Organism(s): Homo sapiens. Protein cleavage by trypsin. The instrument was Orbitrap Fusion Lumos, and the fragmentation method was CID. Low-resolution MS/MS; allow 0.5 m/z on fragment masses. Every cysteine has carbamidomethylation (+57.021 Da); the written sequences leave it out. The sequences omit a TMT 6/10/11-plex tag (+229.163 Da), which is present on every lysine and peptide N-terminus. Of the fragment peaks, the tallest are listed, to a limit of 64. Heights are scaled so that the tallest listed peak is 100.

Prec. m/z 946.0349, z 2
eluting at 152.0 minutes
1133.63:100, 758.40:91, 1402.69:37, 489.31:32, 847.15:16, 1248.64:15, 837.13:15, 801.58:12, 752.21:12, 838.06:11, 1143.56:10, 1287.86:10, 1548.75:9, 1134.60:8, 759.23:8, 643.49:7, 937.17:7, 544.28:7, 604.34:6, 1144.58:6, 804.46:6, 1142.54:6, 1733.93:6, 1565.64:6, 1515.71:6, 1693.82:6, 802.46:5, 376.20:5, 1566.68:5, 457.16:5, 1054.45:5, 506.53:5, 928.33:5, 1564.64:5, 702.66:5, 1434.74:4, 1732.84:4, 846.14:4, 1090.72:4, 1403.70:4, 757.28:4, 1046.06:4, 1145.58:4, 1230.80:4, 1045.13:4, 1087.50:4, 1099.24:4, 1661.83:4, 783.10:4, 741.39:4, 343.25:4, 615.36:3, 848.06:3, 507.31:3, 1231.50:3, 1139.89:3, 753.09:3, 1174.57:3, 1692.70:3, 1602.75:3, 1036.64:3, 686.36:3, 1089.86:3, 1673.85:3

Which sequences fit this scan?
LNSVDPTMSIDLK - 0.99

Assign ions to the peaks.
b1	343.25
y1	376.20
b2	457.16
y2	489.31
b3	544.28
y3	604.34
a4	615.36
b4	643.49
b5-NH3	741.39
b5	758.40
b5 isotope	759.23
y5	804.46
p-H2O++	937.17
y7	1036.64
b8	1087.50
y8	1133.63
y8 isotope	1134.60
b9	1174.57
y9	1248.64
b11	1402.69
b11 isotope	1403.70
y11	1434.74
b12	1515.71
y12	1548.75